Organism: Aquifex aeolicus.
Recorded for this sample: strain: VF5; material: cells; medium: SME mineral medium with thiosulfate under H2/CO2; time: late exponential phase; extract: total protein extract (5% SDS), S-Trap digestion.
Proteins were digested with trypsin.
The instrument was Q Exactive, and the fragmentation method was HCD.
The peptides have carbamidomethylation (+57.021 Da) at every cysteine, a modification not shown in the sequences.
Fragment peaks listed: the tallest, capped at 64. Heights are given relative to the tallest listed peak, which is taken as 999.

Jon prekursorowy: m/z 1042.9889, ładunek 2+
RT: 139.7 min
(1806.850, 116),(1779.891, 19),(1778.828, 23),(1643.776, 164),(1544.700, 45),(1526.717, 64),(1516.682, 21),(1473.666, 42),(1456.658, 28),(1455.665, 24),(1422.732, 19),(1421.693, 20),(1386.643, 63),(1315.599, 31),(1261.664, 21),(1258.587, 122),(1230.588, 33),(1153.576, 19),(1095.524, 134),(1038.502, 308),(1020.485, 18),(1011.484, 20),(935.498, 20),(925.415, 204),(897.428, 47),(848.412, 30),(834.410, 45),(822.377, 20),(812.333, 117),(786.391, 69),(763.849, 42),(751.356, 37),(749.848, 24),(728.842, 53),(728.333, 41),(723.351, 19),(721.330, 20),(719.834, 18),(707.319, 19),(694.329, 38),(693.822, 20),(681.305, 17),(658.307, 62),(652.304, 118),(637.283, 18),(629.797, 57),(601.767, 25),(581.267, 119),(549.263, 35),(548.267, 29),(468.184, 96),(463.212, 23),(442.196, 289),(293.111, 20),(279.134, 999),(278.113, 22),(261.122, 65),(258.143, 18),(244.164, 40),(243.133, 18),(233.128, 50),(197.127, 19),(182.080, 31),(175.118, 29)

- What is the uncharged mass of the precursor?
  2083.963 Da. Working: subtract the proton mass 1.00728 from the m/z, then multiply by 2.

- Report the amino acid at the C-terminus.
  Y (tyrosine).

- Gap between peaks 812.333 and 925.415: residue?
  The step is 113.082; leucine or isoleucine (L/I) has residue mass 113.084 and matches it.

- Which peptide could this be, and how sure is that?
  DSHQIACLIGYGASAVYPY - 99%

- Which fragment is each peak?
  182.080,y1
279.134,y2
442.196,y3
468.184,b4
581.267,b5
652.304,b6
812.333,b7
925.415,b8
1038.502,b9
1095.524,b10
548.267,b10++
1258.587,b11
629.797,b11++
1315.599,b12
658.307,b12++
1386.643,b13
693.822,b13++
1473.666,b14
1544.700,b15
1643.776,b16
1806.850,b17
261.122,y2-H2O
1020.485,b9-H2O
1455.665,b14-H2O
1456.658,b14-NH3
728.333,b14-H2O++
763.849,b15-H2O++
897.428,a8
1230.588,a11
258.143,internal-SAV
278.113,internal-GYG